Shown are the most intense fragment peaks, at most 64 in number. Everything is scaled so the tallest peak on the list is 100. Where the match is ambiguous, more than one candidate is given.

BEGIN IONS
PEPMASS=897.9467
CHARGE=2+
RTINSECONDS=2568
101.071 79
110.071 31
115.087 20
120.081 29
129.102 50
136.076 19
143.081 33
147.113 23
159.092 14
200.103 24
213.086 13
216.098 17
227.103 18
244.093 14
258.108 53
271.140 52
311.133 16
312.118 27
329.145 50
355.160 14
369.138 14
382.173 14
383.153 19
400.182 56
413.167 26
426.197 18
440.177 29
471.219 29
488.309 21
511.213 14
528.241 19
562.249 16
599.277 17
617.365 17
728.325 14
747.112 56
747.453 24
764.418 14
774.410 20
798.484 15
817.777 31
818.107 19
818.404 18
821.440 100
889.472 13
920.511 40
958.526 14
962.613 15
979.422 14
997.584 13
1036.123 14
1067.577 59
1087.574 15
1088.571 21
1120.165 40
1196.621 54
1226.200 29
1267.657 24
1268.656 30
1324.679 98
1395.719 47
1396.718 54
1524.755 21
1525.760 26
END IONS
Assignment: AAQEAGAEFVGFEDLIK [firm, 99%]
Modified residues: none
Formula: C81H123N19O27
Monoisotopic mass: 1793.8836 Da
Precursor error: -2.6 ppm
Intensity explained: 65%
Source protein: Large ribosomal subunit protein uL1 (rplA, B2UQY5)
Order taken from the database: F12-E13, D14-I16
Ions assigned:
ion	m/z
Imm-Q	101.071
a2	115.087
Imm-F	120.081
y1-18	129.102
b2	143.081
y1	147.113
AQ internal	200.103
QE internal	258.108
b3	271.140
AQE-18 internal	311.133
AQE internal	329.145
b4-18	382.173
b4-17	383.153
b4	400.182
b5	471.219
y4	488.309
b6-17	511.213
b6	528.241
b7	599.277
b8	728.325
y6	764.418
y15-17^2+	818.404
y7	821.440
y8	920.511
y9	1067.577
y10	1196.621
y11	1267.657
y11 13C	1268.656
y12	1324.679
y13	1395.719
y13 13C	1396.718
y14	1524.755
y14 13C	1525.760

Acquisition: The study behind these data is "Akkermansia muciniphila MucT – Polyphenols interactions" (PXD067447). Source species: Akkermansia muciniphila ATCC BAA-835. Recorded for this sample: strain: MucT (ATCC BAA-835); material: cells; medium: basal medium; treatment: vehicle control; time: 21 h. Protein digestion was performed with trypsin. The spectra come from Orbitrap Exploris 480, and fragmentation was by HCD.